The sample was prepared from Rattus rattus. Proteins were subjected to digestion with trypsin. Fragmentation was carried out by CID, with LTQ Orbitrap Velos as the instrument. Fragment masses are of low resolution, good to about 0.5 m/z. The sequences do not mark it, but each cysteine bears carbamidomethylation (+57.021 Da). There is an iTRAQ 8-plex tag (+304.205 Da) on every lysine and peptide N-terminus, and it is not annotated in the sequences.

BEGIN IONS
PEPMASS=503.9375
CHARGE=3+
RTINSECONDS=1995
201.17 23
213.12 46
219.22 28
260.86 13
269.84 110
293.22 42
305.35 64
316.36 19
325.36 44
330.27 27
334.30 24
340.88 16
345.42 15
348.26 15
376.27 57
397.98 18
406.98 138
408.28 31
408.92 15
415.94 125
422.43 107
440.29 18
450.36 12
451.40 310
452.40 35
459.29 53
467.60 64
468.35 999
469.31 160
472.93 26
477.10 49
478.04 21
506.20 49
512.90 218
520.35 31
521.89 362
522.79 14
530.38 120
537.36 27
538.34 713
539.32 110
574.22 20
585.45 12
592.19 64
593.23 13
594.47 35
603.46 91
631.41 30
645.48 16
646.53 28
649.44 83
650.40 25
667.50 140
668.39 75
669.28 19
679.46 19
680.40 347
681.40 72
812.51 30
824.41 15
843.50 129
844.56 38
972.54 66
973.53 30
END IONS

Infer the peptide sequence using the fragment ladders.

The uncharged mass of the precursor at m/z 503.9375 (3+) is 1508.791 Da.

y-ion ladder, read starting at the C-terminus, from H2O plus a proton (19.018):
y1 451.40: +432.38 = K(+304.21)
y2 538.34: +86.94 = S
y3 667.50: +129.16 = E
Intact peptide (MH+) less the final y ion: 842.30 = a gap, not read here

b series, read from the N-terminus, beginning at a proton (1.007):
b1 468.35: +467.34 = Y with the terminal +304.21
b3 680.40: +212.05 = a gap, perhaps D + P, or L/I + V
b4 843.50: +163.10 = Y
b5 972.54: +129.04 = E
How far from the last b ion to MH+ minus water? 519.25 = a gap, perhaps K(+304.21) + S

So far the sequence reads Y[gap 212.05]YESK, with masses in place of the unread parts.

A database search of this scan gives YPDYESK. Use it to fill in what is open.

The gap of 212.05 is PD, calculated 212.080.
The peptide's calculated mass is 1508.797 Da.

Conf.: firm
Peak identities:
451.40  y1
538.34  y2
269.84  y2²⁺
667.50  y3
334.30  y3²⁺
415.94  y4²⁺
521.89  y6²⁺
468.35  b1
680.40  b3
843.50  b4
422.43  b4²⁺
972.54  b5
530.38  b6²⁺
520.35  y2-H2O
649.44  y3-H2O
812.51  y4-H2O
406.98  y4-H2O²⁺
512.90  y6-H2O²⁺
537.36  a2
452.40  y1+i
469.31  b1+i
539.32  y2+i
668.39  y3+i
681.40  b3+i
844.56  b4+i
973.53  b5+i